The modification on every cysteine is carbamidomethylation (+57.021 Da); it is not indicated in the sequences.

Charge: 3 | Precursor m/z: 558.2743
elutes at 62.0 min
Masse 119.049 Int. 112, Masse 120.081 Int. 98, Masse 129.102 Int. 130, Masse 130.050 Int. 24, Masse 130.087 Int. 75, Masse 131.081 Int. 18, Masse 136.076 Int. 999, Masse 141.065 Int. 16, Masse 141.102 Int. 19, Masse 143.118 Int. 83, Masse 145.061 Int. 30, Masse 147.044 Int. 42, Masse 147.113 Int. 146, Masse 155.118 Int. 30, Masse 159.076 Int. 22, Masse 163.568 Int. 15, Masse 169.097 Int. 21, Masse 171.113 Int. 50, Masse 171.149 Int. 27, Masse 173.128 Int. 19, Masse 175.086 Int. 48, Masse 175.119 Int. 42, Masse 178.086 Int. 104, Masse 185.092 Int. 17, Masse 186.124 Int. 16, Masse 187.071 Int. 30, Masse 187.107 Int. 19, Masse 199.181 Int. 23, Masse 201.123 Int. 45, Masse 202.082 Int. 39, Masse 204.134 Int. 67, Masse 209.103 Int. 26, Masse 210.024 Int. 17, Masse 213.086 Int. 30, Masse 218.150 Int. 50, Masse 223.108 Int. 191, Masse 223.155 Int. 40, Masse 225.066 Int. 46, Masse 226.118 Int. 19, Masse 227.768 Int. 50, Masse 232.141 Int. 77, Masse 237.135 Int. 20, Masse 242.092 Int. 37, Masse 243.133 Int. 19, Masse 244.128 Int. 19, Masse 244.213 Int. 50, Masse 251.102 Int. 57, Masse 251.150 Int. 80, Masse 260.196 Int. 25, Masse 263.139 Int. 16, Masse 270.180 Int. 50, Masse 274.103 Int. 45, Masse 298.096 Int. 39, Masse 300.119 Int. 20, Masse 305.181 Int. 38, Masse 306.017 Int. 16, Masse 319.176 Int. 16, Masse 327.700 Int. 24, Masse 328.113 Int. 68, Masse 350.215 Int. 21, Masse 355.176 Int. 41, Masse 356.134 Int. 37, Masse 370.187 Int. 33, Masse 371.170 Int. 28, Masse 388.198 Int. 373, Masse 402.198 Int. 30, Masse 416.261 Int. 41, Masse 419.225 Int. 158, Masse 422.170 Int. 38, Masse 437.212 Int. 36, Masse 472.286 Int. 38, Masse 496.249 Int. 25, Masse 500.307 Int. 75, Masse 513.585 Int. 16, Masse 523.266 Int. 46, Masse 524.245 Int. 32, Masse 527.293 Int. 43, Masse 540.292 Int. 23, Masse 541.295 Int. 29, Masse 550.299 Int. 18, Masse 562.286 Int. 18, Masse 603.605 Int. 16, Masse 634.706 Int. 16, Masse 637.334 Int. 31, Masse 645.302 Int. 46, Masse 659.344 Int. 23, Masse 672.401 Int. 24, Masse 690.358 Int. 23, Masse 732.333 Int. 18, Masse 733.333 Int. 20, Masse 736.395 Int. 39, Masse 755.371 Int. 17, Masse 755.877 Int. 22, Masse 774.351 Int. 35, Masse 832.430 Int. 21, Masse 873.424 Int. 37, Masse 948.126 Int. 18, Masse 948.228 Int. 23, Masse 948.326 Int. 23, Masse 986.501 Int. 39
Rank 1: YSGELHLVHW(diox)NSAK
Match probability: 0.85
Close rivals: none of these, probability 0.15
Modified residues: dioxidation on W10 | Elemental formula: C75H109N21O23 | Calculated mass: 1671.8005 Da | Mass error: +0.3 ppm | Bond coverage: 10 of 13 | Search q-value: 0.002 | Source protein: Carbonic anhydrase 1 (Ca1, B0BNN3) | Protein positions: 115-128 | Organism: Rattus norvegicus | Neutral mass: 1671.801 Da | Residues whose order the peaks leave open: G3-L5, H9-W10
Matched peaks:
mz,ion
136.076,immonium Y
223.108,a2
419.225,y4
147.113,y1
129.102,y1-H2O
130.087,y1-NH3
251.102,b2
218.150,y2
201.123,y2-NH3
274.103,internal SGE
986.501,y8
305.181,y3
873.424,y7
437.212,y7++
774.351,y6
402.198,y4-NH3
755.877,y13++ isotope
350.215,internal HLV
562.286,y9++
755.371,y13++

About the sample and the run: Organism of origin: Rattus norvegicus. CSF EVs isolated by size-exclusion columns, lysed in RIPA, chloroform/methanol precipitated, reduced, alkylated, trypsin digested, C18 desalted; nanoLC-MS/MS on Q Exactive HF-X with HCD, label-free quantitation, triplicate injections. The digesting enzyme was trypsin. Measured on Q Exactive HF-X.